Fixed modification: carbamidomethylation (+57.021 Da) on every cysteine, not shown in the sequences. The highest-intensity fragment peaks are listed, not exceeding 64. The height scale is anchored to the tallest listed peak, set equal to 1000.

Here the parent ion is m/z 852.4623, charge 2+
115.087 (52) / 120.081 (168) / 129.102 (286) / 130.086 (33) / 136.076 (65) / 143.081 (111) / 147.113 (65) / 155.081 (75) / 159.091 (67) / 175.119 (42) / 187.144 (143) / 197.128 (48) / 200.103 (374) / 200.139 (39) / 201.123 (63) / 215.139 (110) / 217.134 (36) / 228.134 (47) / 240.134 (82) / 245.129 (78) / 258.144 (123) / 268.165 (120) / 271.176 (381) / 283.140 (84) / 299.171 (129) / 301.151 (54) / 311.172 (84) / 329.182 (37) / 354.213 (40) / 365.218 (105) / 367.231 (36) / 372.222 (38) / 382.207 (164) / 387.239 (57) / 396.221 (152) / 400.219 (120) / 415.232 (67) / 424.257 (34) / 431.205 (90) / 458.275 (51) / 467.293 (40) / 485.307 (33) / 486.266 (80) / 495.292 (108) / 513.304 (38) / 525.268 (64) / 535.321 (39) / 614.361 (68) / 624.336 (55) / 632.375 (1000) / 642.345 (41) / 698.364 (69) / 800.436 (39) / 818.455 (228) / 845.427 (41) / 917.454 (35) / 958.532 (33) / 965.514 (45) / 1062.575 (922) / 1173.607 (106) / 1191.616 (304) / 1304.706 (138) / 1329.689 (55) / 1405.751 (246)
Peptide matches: {"AAGVTIEPFWPGLFAK": 0.99}
Modified residues: none
Formula: C84H122N18O20
Matched intensity: 85%
Backbone bonds with an ion: 11 of 15
Protein match: Large ribosomal subunit protein P1 (rplp1, Q6P5K5)
Residues: 34-49
Taxon: Danio rerio
Ions assigned:
  632.375 y6
  1062.575 y9
  271.176 a4
  200.103 b3
  1191.616 y10
  129.102 y1-18
  1405.751 y12
  818.455 y7
  120.081 imm. F
  382.207 b5-18
  187.144 internal TI-28
  1304.706 y11
  299.171 b4
  258.144 internal GVT
  400.219 b5
  268.165 internal PGL
  143.081 b2
  215.139 internal TI
  495.292 b6-18
  1173.607 y10-18
  365.218 y3
  431.205 internal PFW
  240.134 internal GVT-18
  245.129 internal PF
  155.081 internal PG
  698.364 internal PFWPGL
  159.091 imm. W
  415.232 internal PGLF
  147.113 y1
  201.123 y2-17
  624.336 b7-18
  115.087 a2
  197.128 internal TI-18
  228.134 internal AGV
  642.345 b7
  200.139 y2-18
  535.321 y5
  372.222 a5
  513.304 b6
  329.182 internal AGVT
  217.134 internal PF-28
  485.307 a6
  130.086 y1-17

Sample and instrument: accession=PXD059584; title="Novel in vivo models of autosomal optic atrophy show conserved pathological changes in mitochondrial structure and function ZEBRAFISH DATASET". The sample was prepared from Danio rerio. Sample details: material: larval heads. The sample was digested using trypsin. Spectra from Q Exactive. Multiply charged fragments may be listed at their singly charged m/z, since the data were charge-deconvoluted.